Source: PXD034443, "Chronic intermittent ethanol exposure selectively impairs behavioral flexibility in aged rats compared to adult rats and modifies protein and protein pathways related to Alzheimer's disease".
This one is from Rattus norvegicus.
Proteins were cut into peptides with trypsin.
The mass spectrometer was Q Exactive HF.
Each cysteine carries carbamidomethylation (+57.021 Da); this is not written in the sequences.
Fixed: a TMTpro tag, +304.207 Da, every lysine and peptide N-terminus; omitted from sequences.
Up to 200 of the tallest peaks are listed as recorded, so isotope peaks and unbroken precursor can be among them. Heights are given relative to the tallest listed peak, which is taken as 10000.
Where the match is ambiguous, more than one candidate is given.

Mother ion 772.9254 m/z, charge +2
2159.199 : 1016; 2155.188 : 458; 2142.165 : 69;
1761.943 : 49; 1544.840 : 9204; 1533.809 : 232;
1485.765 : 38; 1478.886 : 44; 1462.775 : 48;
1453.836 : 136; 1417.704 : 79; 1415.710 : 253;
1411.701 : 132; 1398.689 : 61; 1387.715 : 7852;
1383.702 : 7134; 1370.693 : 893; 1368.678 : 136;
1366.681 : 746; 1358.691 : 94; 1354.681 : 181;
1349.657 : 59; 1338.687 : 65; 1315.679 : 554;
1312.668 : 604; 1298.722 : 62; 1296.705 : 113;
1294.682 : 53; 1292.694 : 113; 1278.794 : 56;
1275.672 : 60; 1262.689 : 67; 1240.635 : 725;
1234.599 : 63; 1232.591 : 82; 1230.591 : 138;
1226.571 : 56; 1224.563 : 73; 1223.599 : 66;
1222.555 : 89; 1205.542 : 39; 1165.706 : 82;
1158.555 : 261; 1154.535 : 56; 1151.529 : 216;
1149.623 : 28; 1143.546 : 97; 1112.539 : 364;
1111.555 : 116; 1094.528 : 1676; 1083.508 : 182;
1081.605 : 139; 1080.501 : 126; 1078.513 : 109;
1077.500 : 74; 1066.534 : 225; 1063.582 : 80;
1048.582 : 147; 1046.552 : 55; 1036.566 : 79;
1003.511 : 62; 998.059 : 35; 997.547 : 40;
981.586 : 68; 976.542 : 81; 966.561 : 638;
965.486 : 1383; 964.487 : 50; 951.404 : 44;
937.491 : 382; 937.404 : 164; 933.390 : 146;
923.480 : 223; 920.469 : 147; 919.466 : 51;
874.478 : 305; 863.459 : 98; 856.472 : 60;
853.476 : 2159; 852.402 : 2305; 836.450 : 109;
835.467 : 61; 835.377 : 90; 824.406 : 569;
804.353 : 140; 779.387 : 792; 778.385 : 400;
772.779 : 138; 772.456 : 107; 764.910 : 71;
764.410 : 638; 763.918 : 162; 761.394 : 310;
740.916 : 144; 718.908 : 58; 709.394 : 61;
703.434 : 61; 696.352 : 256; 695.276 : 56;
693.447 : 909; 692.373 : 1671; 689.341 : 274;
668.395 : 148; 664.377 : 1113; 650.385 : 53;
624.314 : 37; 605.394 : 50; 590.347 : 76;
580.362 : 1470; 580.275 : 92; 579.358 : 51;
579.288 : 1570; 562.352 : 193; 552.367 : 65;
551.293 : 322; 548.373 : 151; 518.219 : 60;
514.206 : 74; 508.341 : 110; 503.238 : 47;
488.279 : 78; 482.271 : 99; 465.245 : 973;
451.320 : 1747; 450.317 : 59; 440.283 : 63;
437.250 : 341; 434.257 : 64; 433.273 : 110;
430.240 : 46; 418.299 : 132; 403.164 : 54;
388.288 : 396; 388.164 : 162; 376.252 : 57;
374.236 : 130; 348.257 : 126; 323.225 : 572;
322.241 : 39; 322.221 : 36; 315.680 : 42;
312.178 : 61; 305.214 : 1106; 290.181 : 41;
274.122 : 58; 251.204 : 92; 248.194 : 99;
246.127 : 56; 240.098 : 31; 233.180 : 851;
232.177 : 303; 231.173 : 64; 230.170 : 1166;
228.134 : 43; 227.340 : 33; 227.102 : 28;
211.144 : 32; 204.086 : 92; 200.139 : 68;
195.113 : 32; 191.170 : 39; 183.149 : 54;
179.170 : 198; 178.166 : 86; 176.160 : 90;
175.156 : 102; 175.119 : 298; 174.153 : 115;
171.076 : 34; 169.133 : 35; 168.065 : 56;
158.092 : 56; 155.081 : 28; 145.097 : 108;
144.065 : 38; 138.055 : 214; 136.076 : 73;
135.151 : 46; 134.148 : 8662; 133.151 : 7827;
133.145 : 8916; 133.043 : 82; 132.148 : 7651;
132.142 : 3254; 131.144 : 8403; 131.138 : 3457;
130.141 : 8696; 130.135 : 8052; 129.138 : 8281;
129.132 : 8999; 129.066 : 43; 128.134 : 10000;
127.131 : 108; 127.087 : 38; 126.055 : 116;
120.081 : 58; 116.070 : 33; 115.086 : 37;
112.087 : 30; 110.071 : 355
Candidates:
  CNICIEK [99%]
PTMs: only the fixed ones; Matched intensity: 77%; Cleavages seen: 6 of 6; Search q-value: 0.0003; Protein match: E3 ubiquitin-protein ligase ARIH2 (Arih2, A0A8I6A0Y1); Measured neutral mass: 1543.836 Da; Order taken from the database: none
Annotation:
451.320 y1
580.362 y2
693.447 y3
853.476 y4
966.561 y5
465.245 b1
579.288 b2
692.373 b3
852.402 b4
965.486 b5
1094.528 b6
562.352 y2-H2O
835.467 y4-H2O
836.450 y4-NH3
1063.582 y6-NH3
835.377 b4-NH3
1077.500 b6-NH3
437.250 a1
551.293 a2
664.377 a3
824.406 a4
937.491 a5
1066.534 a6
763.918 parent-H2O++
764.410 parent-NH3++
1544.840 parent
388.164 internal NIC
403.164 internal CIE
133.043 imm C(cam)
305.214 cleaved tag
127.131 reporter
128.134 reporter
129.132 reporter
129.138 reporter
130.135 reporter
130.141 reporter
131.138 reporter
131.144 reporter
132.142 reporter
132.148 reporter
133.145 reporter
133.151 reporter
134.148 reporter
135.151 reporter
764.910 parent-NH3++ isotope